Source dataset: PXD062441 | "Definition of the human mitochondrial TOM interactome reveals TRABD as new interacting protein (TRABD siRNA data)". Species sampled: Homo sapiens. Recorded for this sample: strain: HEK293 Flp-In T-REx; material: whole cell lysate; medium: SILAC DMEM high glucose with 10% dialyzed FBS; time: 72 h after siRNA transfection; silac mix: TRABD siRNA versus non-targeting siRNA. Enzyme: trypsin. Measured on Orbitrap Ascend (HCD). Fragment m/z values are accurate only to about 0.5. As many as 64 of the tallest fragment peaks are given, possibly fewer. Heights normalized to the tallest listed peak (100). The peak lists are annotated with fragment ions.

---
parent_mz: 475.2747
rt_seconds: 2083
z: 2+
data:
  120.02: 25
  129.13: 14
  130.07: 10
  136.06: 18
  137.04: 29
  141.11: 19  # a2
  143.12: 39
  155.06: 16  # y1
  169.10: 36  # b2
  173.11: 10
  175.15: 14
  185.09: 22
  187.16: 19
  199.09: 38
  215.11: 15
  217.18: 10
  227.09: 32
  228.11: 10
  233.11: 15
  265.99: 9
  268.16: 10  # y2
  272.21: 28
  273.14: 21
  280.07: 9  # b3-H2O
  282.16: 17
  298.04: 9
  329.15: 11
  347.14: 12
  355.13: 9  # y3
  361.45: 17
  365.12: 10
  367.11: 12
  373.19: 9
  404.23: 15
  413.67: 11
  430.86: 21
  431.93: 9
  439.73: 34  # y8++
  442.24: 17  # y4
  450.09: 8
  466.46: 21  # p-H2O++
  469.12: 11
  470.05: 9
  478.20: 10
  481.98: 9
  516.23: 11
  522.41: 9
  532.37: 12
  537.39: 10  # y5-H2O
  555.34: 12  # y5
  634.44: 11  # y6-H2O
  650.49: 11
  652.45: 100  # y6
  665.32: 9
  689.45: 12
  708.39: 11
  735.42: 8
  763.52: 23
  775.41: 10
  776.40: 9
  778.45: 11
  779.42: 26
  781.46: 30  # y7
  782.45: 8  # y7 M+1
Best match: APEPLSSLK(+8.01)
ID confidence: very high, 99%
Close rivals: none found
Modifications: a heavy SILAC label on K9; Chemical formula: C36[13C]6H72N8[15N]2O14; Theoretical neutral mass: 948.5371 Da; Share of listed intensity explained: 32%; Cleavages seen: 8 of 8; Organism: Homo sapiens; Measured neutral mass: 948.535 Da; Residues whose order the peaks leave open: none